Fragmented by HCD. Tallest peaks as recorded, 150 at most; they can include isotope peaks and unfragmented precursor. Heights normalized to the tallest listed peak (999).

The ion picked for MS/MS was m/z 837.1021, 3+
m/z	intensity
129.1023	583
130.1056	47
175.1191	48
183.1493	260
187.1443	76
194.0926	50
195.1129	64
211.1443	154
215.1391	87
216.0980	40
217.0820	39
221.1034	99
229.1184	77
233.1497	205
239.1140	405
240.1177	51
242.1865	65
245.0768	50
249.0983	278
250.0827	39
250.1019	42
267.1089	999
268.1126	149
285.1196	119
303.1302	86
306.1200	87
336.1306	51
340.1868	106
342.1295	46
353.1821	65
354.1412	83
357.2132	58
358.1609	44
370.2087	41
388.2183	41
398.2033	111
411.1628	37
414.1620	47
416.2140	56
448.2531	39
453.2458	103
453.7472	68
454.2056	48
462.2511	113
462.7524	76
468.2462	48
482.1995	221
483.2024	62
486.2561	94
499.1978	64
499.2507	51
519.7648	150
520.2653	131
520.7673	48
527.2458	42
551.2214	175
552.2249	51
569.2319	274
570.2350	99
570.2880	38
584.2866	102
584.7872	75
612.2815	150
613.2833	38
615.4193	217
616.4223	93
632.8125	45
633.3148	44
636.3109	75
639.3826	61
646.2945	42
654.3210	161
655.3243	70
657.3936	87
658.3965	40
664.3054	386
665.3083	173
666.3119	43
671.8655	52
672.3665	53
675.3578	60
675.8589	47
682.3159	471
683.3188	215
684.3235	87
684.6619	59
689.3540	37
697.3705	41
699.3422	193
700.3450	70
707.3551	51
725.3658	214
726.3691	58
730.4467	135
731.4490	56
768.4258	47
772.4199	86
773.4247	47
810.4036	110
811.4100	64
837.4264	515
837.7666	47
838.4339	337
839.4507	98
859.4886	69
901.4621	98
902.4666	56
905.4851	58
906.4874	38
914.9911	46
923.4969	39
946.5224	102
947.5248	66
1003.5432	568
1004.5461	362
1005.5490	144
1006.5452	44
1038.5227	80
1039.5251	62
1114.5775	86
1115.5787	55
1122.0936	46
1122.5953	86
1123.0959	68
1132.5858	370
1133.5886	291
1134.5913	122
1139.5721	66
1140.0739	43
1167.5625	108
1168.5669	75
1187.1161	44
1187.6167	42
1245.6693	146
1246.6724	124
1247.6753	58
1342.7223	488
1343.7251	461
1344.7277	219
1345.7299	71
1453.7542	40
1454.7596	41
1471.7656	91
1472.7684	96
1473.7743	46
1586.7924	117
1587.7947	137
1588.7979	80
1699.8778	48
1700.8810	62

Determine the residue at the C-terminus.
Residue: leucine or isoleucine (L/I).

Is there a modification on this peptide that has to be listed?
None.

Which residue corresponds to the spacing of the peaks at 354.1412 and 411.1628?
The gap equals 57.0216 and corresponds to glycine (G), which has a residue mass of 57.0215.

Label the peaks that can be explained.
y2 (233.15) | y5 (615.42) | y6 (730.45) | y7 (859.49) | y8 (946.52) | y9 (1003.54) | y10 (1132.59) | y11 (1245.67) | y12 (1342.72) | y12 2+ (671.87) | y13 (1471.77) | y14 (1586.79) | y15 (1699.88) | y21 2+ (1122.09) | b2 (267.11) | b3 (354.14) | b4 (411.16) | b5 (482.20) | b6 (569.23) | b6 2+ (285.12) | b7 (682.32) | b8 (810.40) | b9 (923.50) | b9 2+ (462.25) | b10 (1038.52) | b10 2+ (519.76) | b11 (1167.56) | b11 2+ (584.29) | b12 2+ (632.81) | b13 2+ (689.35) | y2-H2O (215.14) | y6-NH3 2+ (357.21) | y10-H2O (1114.58) | y13-H2O (1453.75) | b2-H2O (249.10) | b3-H2O (336.13) | b6-H2O (551.22) | b7-H2O (664.31) | b9-H2O (905.49) | b9-H2O 2+ (453.25) | a2 (239.11) | a5 (454.21) | a7 (654.32) | a11 (1139.57) | int. PL-CO (183.15) | int. PL (211.14) | int. SGA (216.10) | int. ES (217.08) | int. ID (229.12) | int. IK (242.19) | int. DE (245.08) | int. SGAS (303.13) | int. EPL (340.19) | int. DEP (342.13) | int. IDE (358.16) | int. KIDE (486.26) | int. PLEGSE (613.28) | a2 M+1 (240.12) | b2-H2O M+1 (250.10) | b2 M+1 (268.11) | b9-H2O 2+ M+1 (453.75) | b9 2+ M+1 (462.75) | b5 M+1 (483.20) | b10 2+ M+1 (520.27) | b10 2+ M+2 (520.77) | b6-H2O M+1 (552.22) | b6 M+1 (570.24) | b11 2+ M+1 (584.79) | y5 M+1 (616.42) | b12 2+ M+1 (633.31) | a7 M+1 (655.32) | b7-H2O M+1 (665.31) | b7-H2O M+2 (666.31) | y12 2+ M+1 (672.37) | b7 M+1 (683.32) | b7 M+2 (684.32) | y6 M+1 (731.45) | b8 M+1 (811.41) | b9-H2O M+1 (906.49) | y8 M+1 (947.52) | y9 M+1 (1004.55) | y9 M+2 (1005.55) | y9 M+3 (1006.55) | b10 M+1 (1039.53) | y10-H2O M+1 (1115.58) | y21 2+ M+1 (1122.60) | y21 2+ M+2 (1123.10) | y10 M+1 (1133.59) | y10 M+2 (1134.59) | b11 M+1 (1168.57) | y11 M+1 (1246.67) | y11 M+2 (1247.68) | y12 M+1 (1343.73) | y12 M+2 (1344.73) | y12 M+3 (1345.73) | y13-H2O M+1 (1454.76) | y13 M+1 (1472.77) | y13 M+2 (1473.77) | y14 M+1 (1587.79) | y14 M+2 (1588.80) | y15 M+1 (1700.88)

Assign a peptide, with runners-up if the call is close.
* HESGASIKIDEPLEGSEDRIITI, 99%